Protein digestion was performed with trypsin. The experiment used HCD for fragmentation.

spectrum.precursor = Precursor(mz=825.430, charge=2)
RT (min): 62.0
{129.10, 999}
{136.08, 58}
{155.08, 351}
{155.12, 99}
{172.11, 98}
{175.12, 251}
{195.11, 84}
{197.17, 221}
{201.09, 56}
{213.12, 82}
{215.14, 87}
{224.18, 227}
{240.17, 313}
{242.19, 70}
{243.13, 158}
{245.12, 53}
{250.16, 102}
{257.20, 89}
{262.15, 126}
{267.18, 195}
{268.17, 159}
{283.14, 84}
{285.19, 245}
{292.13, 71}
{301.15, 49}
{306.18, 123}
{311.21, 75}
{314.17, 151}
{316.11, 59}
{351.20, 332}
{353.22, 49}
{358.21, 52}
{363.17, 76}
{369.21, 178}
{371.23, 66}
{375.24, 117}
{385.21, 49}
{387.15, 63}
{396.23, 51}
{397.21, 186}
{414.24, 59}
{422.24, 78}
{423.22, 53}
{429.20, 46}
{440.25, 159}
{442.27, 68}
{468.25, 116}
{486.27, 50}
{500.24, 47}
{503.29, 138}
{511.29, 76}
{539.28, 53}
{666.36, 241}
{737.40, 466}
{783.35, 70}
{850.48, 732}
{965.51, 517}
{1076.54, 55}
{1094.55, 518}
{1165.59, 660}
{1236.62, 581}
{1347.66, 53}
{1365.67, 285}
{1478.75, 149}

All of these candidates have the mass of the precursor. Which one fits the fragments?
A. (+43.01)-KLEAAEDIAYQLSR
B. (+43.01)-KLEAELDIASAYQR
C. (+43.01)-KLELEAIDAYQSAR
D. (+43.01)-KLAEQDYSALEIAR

Option A, (+43.01)-KLEAAEDIAYQLSR. Match counts for b and y ions: 16 for A, 9 for B, 7 for C and 6 for D.

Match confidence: secure
Fragment ions:
136.08,Y immonium
172.11,b1
175.12,y1
201.09,EA internal
215.14,LE-CO internal
243.13,LE internal
245.12,y2-NH3
257.20,a2
262.15,y2
267.18,b2-H2O
268.17,b2-NH3
285.19,b2
292.13,YQ internal
314.17,LEA internal
316.11,AED internal
358.21,y3-NH3
363.17,AYQ internal
375.24,y3
385.21,LEAA internal
387.15,AAED internal
396.23,b3-H2O
397.21,b3-NH3
414.24,b3
429.20,AEDI internal
468.25,b4-NH3
486.27,y4-NH3
503.29,y4
539.28,b5-NH3
666.36,y5
737.40,y6
783.35,b7-NH3
850.48,y7
965.51,y8
1076.54,y9-H2O
1094.55,y9
1165.59,y10
1236.62,y11
1347.66,y12-H2O
1365.67,y12
1478.75,y13